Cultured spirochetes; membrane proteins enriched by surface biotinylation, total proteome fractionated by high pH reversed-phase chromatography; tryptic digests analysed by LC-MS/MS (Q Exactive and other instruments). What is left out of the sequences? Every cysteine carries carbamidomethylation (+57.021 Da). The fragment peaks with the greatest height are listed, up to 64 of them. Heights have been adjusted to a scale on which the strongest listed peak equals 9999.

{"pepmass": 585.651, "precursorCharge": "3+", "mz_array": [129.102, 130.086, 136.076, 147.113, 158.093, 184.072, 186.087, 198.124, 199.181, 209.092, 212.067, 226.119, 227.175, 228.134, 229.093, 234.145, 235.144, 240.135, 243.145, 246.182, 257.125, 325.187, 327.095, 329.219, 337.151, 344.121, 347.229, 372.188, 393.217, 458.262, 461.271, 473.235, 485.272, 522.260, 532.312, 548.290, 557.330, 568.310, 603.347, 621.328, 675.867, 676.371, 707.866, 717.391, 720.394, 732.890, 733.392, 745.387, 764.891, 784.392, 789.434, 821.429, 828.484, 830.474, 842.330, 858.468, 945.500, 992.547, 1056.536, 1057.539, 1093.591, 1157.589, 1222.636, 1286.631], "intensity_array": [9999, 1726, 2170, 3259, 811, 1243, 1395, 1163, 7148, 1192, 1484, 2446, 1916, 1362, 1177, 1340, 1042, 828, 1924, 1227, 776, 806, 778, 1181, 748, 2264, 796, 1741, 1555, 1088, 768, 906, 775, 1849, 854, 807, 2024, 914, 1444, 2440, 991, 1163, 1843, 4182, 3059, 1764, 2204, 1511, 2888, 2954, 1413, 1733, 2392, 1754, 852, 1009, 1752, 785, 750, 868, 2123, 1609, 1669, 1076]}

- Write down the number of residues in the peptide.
  It has 15 residues.

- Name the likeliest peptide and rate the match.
  ILNKETGSKYVEM(ox)VK
Confidence: 99%

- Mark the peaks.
  y1-18: 129.102
a2: 199.181
y1: 147.113
y6-64: 720.394
y6: 784.392
y13^2+: 764.891
y5: 621.328
y13-64^2+ 13C: 733.392
Y immonium: 136.076
y10-64: 1093.591
y5-64: 557.330
b2: 227.175
y4: 522.260
y12^2+: 707.866
y13-64^2+: 732.890
int NKE: 372.188
y14^2+: 821.429
y1-17: 130.086
y11-64: 1222.636
y10: 1157.589
y3: 393.217
y14-64^2+: 789.434
y2: 246.182
y3-64: 329.219
y12-64^2+ 13C: 676.371
y4-64: 458.262
y11: 1286.631
y12-64^2+: 675.867
int NKET: 473.235
y9 13C: 1057.539
y9-64: 992.547
int LNKE: 485.272
y9: 1056.536

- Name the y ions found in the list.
  y1, y2, y3, y4, y5, y6, y9, y10, y11, y12, y13 and y14.

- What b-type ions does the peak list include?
  b2.